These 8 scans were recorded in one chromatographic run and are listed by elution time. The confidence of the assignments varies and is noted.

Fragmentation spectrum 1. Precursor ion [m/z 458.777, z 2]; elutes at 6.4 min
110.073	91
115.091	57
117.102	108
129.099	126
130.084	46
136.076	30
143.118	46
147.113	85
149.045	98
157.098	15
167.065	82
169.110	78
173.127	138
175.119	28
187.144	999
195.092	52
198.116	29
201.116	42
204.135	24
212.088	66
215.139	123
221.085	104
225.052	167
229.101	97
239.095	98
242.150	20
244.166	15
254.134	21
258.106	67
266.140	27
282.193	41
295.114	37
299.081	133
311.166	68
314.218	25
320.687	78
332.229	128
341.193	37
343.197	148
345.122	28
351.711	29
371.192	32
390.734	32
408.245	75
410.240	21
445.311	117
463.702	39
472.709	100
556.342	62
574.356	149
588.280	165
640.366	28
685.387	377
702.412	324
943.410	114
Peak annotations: {"y1 +K": 147.113, "y2 +K(cam)": 332.229, "y3 +L": 445.311, "y4 +E": 574.356, "y5 +Q": 702.412, "y5++": 351.711, "b2 +TL": 215.139, "b3 +Q": 343.197, "y1-NH3": 130.084, "y2-H2O": 314.218, "y4-H2O": 556.342, "y5-NH3": 685.387, "a2": 187.144, "internal LQ": 242.150, "internal LQE": 371.192}
Putative peptide: TLQELK(cam)K (more likely than not, 75%) or another sequence or form (less likely, 25%)
Neutral mass: 915.539 Da

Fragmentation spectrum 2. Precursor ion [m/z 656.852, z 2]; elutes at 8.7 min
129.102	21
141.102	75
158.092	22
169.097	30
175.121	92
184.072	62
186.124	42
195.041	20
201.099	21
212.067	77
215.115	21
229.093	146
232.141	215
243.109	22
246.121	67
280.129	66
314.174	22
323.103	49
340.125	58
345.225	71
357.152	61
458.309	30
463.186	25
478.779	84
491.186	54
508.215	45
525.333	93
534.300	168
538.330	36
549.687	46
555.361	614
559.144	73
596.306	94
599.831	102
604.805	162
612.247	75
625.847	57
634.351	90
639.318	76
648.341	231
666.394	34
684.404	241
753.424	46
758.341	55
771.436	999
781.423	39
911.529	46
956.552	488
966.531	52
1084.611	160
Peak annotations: {"y1 +R": 175.121, "y2 +G": 232.141, "y3 +I": 345.225, "y4 +L": 458.309, "y5 +P": 555.361, "y6 +E": 684.404, "y7 +S": 771.436, "y8 +K(cam)": 956.552, "y8++": 478.779, "y9 +Q": 1084.611, "y10++ +N": 599.831, "b2 +NN": 229.093, "b3 +Q": 357.152, "b6 +K(cam)SE": 758.341, "y1-NH3": 158.092, "y2-NH3": 215.115, "y5-NH3": 538.330, "y6-H2O": 666.394, "y7-H2O": 753.424, "y9-NH3++": 534.300, "b2-NH3": 212.067, "b3-NH3": 340.125, "a2": 201.099, "prec-NH3++": 648.341, "internal NQ": 243.109}
Putative peptide: NNQK(cam)SEPLIGR (highly likely, 90%)
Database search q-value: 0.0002 | Protein: Fibronectin (FN1, P02751) | Residues: 2069-2079 | Neutral mass: 1311.689 Da | Residues whose order the peaks leave open: none

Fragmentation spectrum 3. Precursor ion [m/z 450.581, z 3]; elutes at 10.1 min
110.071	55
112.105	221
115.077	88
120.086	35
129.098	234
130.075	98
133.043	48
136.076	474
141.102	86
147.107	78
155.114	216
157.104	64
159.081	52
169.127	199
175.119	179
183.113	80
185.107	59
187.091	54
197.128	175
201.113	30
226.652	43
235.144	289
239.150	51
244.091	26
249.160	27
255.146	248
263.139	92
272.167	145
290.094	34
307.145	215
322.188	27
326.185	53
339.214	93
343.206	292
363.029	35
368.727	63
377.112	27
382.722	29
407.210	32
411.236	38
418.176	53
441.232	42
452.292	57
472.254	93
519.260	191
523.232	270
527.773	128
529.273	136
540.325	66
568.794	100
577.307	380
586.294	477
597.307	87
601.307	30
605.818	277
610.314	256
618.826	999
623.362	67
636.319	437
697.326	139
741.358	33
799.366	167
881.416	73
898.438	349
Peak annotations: {"y1 +R": 175.119, "y3 +AP": 343.206, "y4 +E": 472.254, "y5 +G": 529.273, "y6 +G": 586.294, "y9 +PSQ": 898.438, "y10++ +R": 527.773, "y11++ +V": 577.307, "y12++ +G": 605.818, "b2 +(+26)-LG": 197.128, "b4 +VR": 452.292, "b4++": 226.652, "b7++ +PSQ": 382.722, "b8++ +G": 411.236, "y2-NH3": 255.146, "y3-NH3": 326.185, "y7-NH3": 697.326, "y9-NH3": 881.416, "y10-NH3++": 519.260, "y11-NH3++": 568.794, "y12-NH3++": 597.307, "internal GGE": 244.091}
Putative peptide: (+26)-LGVRPSQGGEAPR (more likely than not, 80%) or another sequence or form (less likely, 20%)
Neutral mass: 1348.721 Da

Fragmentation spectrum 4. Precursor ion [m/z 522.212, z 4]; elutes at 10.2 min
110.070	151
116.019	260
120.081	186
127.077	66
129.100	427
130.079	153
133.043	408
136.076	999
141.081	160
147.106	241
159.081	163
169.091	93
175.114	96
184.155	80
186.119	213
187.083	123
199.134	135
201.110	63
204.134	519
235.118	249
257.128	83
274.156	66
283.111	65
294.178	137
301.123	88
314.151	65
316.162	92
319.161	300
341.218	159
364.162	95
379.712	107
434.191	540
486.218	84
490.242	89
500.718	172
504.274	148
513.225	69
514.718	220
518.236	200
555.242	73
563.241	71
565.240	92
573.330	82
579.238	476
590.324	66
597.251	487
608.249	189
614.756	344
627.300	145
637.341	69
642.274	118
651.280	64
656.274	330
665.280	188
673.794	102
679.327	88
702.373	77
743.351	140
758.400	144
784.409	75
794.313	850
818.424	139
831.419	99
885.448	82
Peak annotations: {"y2 +GK": 204.134, "y3 +D": 319.161, "y4 +D": 434.191, "y5 +Y": 597.251, "b6": 794.313, "b8++ +PH": 514.718, "b9++ +E": 579.238, "b10++ +A": 614.756, "b11++ +T": 665.280, "b11-H2O++": 656.274, "internal PH": 235.118, "internal PHE": 364.162, "internal EFKC(cam)": 565.240, "immonium H": 110.070, "immonium F": 120.081, "immonium C(cam)": 133.043, "immonium Y": 136.076}
Putative peptide: (cam)-GEFKC(cam)DPHEATC(cam)YDDGK (less likely, 30%) or GEFK(cam)C(cam)DPHEATC(cam)YDDGK (less likely, 25%) or GE(cam)FKC(cam)DPHEATC(cam)YDDGK (less likely, 5%) or GEFKC(cam)D(cam)PHEATC(cam)YDDGK (less likely, 5%) or another sequence or form (less likely, 35%)
The site of the modification is ambiguous.
Neutral mass: 2084.819 Da

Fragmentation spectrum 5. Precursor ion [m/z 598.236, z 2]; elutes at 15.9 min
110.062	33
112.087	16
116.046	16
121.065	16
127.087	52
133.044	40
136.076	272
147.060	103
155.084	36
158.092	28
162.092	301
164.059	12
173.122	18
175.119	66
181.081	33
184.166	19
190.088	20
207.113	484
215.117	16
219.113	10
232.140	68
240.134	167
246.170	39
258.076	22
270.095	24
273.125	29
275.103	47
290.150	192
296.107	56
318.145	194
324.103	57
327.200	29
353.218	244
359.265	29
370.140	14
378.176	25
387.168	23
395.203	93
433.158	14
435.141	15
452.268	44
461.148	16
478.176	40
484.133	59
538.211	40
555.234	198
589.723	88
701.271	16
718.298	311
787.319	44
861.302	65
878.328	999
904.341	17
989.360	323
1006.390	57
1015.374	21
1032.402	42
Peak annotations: {"y1 +R": 175.119, "y2 +G": 232.140, "y3 +Y": 395.203, "y4 +C(cam)": 555.234, "y5 +Y": 718.298, "y6 +C(cam)": 878.328, "y7 +Q": 1006.390, "b1 +(+26)-Y": 190.088, "b2 +Q": 318.145, "b3 +C(cam)": 478.176, "y1-NH3": 158.092, "y2-NH3": 215.117, "y3-NH3": 378.176, "y4-NH3": 538.211, "y5-NH3": 701.271, "y6-NH3": 861.302, "y7-NH3": 989.360, "b3-NH3": 461.148, "a1": 162.092, "a2": 290.150, "prec-NH3++": 589.723, "internal C(cam)Y-CO": 296.107, "internal C(cam)Y": 324.103, "internal C(cam)YC(cam)": 484.133, "immonium R-NH3": 112.087, "immonium C(cam)": 133.044, "immonium Y": 136.076}
Putative peptide: (+26)-YQC(cam)YC(cam)YGR (highly likely, 85%) or another sequence or form (less likely, 15%)
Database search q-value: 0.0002 | Protein: Fibronectin (FN1, P02751) | Residues: 585-592 | Neutral mass: 1194.457 Da | Residues whose order the peaks leave open: none

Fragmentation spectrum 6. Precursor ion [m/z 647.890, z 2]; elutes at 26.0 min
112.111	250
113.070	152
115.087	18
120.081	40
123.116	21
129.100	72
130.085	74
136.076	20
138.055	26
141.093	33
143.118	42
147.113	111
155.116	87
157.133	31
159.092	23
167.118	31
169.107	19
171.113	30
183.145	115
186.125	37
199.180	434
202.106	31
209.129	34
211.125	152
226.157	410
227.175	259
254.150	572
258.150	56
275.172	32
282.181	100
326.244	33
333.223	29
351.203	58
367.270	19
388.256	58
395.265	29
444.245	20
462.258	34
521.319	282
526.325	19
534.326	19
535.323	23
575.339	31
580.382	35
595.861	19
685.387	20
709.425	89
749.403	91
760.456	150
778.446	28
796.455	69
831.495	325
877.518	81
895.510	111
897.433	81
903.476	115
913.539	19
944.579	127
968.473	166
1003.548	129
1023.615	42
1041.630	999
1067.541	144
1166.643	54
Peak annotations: no assignments
Putative peptide: none found
Neutral mass: 1293.765 Da

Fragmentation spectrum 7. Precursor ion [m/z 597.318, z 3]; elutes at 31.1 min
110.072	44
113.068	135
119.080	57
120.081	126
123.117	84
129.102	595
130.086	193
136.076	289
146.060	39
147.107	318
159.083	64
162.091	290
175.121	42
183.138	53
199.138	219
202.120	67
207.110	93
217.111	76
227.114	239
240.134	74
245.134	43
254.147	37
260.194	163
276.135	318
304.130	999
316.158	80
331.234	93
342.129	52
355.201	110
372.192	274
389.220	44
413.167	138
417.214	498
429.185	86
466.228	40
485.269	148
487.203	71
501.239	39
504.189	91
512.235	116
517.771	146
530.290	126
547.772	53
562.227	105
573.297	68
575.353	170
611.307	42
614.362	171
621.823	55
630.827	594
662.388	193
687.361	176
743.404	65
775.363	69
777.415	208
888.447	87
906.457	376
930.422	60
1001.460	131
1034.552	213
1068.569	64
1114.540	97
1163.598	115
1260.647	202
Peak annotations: {"y2 +LK": 260.194, "y3 +A": 331.234, "y5 +PF": 575.353, "y6 +S": 662.388, "y7 +D": 777.415, "y8 +E": 906.457, "y9 +K": 1034.552, "y10 +E": 1163.598, "y11 +P": 1260.647, "y11++": 630.827, "b2 +(+26)-YN": 304.130, "b3 +I": 417.214, "y1-H2O": 129.102, "y1-NH3": 130.086, "y8-H2O": 888.447, "y10-H2O++": 573.297, "y11-H2O++": 621.823, "a1": 162.091, "a2": 276.135, "a3": 389.220, "immonium F": 120.081, "immonium Y": 136.076}
Putative peptide: (+26)-YNILPEKEDSPFALK (highly likely, 85%) or another sequence or form (less likely, 15%)
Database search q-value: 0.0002 | Protein: Pregnancy zone protein (PZP, P20742) | Residues: 1336-1350 | Neutral mass: 1788.932 Da | Residues whose order the peaks leave open: Y1-N2, P11-F12, L14-K15

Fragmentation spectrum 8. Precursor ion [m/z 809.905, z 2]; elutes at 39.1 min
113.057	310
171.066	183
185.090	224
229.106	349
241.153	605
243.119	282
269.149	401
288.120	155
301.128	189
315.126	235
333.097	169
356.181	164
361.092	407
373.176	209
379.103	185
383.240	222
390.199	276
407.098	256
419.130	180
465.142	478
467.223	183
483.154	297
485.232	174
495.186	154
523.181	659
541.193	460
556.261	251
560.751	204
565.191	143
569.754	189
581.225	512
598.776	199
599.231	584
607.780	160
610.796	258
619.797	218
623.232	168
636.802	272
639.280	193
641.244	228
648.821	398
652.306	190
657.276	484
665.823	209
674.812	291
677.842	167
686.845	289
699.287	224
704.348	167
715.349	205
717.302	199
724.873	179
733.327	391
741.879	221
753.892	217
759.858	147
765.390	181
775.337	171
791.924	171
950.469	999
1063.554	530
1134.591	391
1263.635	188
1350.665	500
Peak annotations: {"y5": 652.306, "y6 +I": 765.390, "y8 +GQ": 950.469, "y9 +L": 1063.554, "y10 +A": 1134.591, "y11 +E": 1263.635, "y12 +S": 1350.665, "b2 +(+26)-EL": 269.149, "b3 +S": 356.181, "b5 +EA": 556.261, "a2": 241.153, "internal SEA": 288.120}
Putative peptide: (+26)-ELSEALGQIFDSQR (highly likely, 90%)
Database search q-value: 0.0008 | Protein: Galectin-3-binding protein (LGALS3BP, Q08380) | Residues: 138-151 | Neutral mass: 1617.795 Da | Residues whose order the peaks leave open: E1-L2, G7-Q8, F10-R14

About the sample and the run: This sample is of Homo sapiens origin. The study tests whether human amniotic fluid glycoproteins bind the macrophage galactose-type C-type lectin (MGL, CLEC10A), a possible immunoregulatory route during pregnancy. Amniotic fluid proteins were isolated by MGL pull-down and by the GalNAc-binding lectins WFL and VVL, and identified by LC-MS/MS. MGL-isolated proteins were also separated by gel into fractions. Sample conditions: material: amniotic fluid. For digestion, trypsin was used. Spectra were acquired on Orbitrap Exploris 480.